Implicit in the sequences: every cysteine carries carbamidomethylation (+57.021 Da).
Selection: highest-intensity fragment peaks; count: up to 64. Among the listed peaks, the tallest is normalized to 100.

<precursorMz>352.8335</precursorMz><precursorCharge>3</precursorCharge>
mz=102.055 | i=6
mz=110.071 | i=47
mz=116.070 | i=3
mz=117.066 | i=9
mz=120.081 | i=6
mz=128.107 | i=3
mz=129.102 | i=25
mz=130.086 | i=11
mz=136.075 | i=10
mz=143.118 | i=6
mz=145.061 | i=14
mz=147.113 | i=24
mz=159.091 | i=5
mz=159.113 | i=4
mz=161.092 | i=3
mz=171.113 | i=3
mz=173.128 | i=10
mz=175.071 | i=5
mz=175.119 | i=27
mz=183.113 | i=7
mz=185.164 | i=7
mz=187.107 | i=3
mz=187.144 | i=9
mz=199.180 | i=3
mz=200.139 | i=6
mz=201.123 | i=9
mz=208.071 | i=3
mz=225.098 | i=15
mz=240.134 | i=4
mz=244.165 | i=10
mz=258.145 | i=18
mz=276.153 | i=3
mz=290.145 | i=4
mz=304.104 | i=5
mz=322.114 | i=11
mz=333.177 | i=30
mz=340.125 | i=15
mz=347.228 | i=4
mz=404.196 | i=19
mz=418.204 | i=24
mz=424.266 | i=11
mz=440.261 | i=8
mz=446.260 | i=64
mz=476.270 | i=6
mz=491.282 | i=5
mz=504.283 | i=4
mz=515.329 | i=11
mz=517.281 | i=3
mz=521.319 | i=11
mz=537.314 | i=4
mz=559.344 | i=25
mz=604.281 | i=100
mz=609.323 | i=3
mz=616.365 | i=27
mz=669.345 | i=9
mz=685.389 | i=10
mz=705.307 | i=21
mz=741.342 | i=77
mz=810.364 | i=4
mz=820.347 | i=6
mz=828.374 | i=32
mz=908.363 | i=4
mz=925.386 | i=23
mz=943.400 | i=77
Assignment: LDSHWQDR
Reliability: 0.99
Calculated monoisotopic mass: 1055.4785 Da; Share of listed intensity explained: 48%; Bond coverage: 7 of 7; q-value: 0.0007; Precursor neutral mass: 1055.479 Da; Order taken from the database: none
Assignments: 110.071 = imm(H), 159.091 = imm(W), 175.119 = y1, 201.123 = a2, 225.098 = SH internal, 290.145 = y2, 322.114 = DSH-H2O internal, 340.125 = DSH internal, 418.204 = y3, 604.281 = y4, 741.342 = y5, 810.364 = y6-H2O, 828.374 = y6, 925.386 = y7-H2O, 943.400 = y7

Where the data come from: The material is from Nicotiana benthamiana. Conditions of this sample: material: leaf nuclear fractions and isolated Cajal bodies; extract: fluorescence-activated sorted nuclei and particles, crosslink reversed; method: label-free, Orbitrap Exploris 480, top20 HCD; pooled peak list. The proteins were cleaved with trypsin. Processing: isotope clusters collapsed and converted to charge 1; other peaks left as measured.